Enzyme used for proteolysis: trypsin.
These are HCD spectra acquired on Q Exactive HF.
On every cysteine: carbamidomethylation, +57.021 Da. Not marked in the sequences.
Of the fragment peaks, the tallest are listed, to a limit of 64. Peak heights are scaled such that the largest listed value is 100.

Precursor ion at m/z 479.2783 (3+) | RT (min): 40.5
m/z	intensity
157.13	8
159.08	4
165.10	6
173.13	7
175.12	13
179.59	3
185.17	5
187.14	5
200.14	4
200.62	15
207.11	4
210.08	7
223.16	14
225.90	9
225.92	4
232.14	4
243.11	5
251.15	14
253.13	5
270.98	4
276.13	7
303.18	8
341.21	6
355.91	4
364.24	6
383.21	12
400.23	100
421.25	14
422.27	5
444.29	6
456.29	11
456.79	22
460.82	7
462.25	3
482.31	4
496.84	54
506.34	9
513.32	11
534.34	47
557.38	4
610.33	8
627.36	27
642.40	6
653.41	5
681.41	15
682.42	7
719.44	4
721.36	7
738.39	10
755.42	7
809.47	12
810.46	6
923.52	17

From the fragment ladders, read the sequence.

The precursor m/z of 479.2783 at charge 3+ translates to a neutral mass of 1434.813 Da.

y-ion series, C-terminus onward, starting at 19.018 (water plus a proton):
y1 175.12: +156.10 = R
y? 303.18: +128.06 = a mass that would fit Q, or A + G
y? 400.23: +97.05 = P
y? 513.32: +113.09 = L/I
y? 627.36: +114.04 = N
y? 755.42: +128.06 = Q
Taking the last y ion from MH+ leaves 680.40 = an unresolved gap

b series read N-terminus first; origin at a proton (1.007):
b2 251.15: +250.14 = a mass that would fit H + L/I
b3 364.24: +113.09 = L/I
b4 421.25: +57.01 = G
b5 534.34: +113.09 = L/I
b6 681.41: +147.07 = F
b7 809.47: +128.06 = Q
b8 923.52: +114.05 = N

From these steps alone: [250.14]LGLFQNLP[128.06]R. Read L as L or I.

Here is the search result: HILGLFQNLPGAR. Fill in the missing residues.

- HI: calculated 250.143, observed 250.14
- GA: calculated 128.059, observed 128.06
The whole peptide comes to 1434.810 Da, against 1434.813 measured.

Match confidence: high
Ions assigned:
* 175.12 = y1
* 200.62 = y4(2+)
* 223.16 = a2
* 243.11 = int. QN
* 251.15 = b2
* 276.13 = int. FQ
* 303.18 = y3
* 341.21 = b6(2+)
* 364.24 = b3
* 383.21 = y4-17
* 400.23 = y4
* 421.25 = b4
* 506.34 = a5
* 513.32 = y5
* 534.34 = b5
* 610.33 = y6-17
* 627.36 = y6
* 653.41 = a6
* 681.41 = b6
* 738.39 = y7-17
* 755.42 = y7
* 809.47 = b7
* 923.52 = b8